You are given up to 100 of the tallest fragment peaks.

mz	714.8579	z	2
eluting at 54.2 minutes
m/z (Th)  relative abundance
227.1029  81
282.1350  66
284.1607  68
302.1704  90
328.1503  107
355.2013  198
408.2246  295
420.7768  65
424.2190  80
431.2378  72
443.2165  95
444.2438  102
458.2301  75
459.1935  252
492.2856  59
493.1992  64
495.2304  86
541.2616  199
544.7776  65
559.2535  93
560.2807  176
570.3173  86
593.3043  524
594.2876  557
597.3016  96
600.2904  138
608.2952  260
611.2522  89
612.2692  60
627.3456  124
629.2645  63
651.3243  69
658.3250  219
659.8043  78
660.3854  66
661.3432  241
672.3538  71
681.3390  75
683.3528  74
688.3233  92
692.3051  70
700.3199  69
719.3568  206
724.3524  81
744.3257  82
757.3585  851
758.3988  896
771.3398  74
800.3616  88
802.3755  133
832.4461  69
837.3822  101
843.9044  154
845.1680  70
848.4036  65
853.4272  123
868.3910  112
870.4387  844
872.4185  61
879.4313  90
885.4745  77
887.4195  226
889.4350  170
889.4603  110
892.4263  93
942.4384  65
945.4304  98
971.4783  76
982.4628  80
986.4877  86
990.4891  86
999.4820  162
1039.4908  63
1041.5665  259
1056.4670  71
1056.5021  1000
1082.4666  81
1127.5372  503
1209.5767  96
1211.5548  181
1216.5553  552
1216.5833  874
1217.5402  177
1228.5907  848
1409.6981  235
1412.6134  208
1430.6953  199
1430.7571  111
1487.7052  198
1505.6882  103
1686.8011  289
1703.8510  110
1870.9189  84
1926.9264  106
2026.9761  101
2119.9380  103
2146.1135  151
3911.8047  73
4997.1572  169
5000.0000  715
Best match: SITAGELYGEFNK
Probability: 0.99
Theoretical neutral mass: 1427.6933 Da | Share of listed intensity explained: 32% | Cleavages seen: 8 of 12 | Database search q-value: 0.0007 | Observed mass: 1427.701 Da
Fragment ions: 408.22 y3; 594.29 y5; 757.36 y6; 870.44 y7; 999.48 y8; 1056.50 y9; 1127.54 y10; 1228.59 y11; 302.17 b3; 672.35 b7; 982.46 y8-NH3; 1039.49 y9-NH3; 1211.55 y11-NH3; 284.16 b3-H2O; 355.20 b4-H2O; 541.26 b6-H2O

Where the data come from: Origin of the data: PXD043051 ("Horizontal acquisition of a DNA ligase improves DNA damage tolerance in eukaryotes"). Sample from Adineta vaga. Sample conditions: material: whole animal soluble protein extract. The enzyme used for digestion was trypsin. The mass spectrometer was timsTOF Pro.